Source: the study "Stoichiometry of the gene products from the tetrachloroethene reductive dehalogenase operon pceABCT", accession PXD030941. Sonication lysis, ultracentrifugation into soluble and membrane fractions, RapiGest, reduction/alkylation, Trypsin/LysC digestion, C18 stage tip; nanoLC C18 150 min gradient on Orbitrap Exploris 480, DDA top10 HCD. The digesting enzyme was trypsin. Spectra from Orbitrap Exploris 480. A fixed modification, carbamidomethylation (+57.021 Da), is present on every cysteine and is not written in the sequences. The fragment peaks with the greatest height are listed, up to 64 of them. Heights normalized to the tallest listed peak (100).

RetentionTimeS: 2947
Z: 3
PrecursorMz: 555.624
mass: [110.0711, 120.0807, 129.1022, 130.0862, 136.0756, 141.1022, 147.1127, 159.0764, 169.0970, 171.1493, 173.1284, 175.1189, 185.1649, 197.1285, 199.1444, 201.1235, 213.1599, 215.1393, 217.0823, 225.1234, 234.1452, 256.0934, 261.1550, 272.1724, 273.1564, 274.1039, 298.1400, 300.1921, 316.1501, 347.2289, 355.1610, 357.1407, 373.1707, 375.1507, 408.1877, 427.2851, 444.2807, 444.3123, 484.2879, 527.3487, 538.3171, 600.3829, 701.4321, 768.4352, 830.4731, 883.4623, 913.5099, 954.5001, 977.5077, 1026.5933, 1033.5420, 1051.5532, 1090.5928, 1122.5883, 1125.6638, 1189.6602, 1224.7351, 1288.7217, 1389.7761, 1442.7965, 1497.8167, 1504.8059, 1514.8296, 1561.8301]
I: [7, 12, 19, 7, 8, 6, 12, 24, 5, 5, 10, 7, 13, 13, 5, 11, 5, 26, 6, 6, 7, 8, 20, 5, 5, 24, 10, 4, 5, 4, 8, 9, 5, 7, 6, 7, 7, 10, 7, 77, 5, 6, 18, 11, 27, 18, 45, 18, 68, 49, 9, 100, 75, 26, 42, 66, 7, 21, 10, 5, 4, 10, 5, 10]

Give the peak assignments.
147.1127 = y1+ +K, 347.2289 = y3+ +SL, 484.2879 = y4+ +H, 768.4352 = y7+ +GNI, 883.4623 = y8+ +D, 954.5001 = y9+ +A, 1051.5532 = y10+ +P, 1122.5883 = y11+ +A, 129.1022 = y1-H2O+, 130.0862 = y1-NH3+, 1033.5420 = y10-H2O+, 225.1234 = b2-H2O+, 215.1393 = a2+, 355.1610 = int APAD, 110.0711 = imm H

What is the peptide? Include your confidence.
EIGSGVAPADGNIHSLK
Certainty: 99%

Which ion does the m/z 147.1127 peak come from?
The peak at m/z 147.1127 belongs to y1+, i.e. the last residue (K), charge 1+.

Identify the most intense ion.
The peak at m/z 1051.5532 is assigned to y10+, which represents the last 10 residues (PADGNIHSLK), charge 1+.

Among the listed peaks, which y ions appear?
y1, y3, y4, y7, y8, y9, y10 and y11.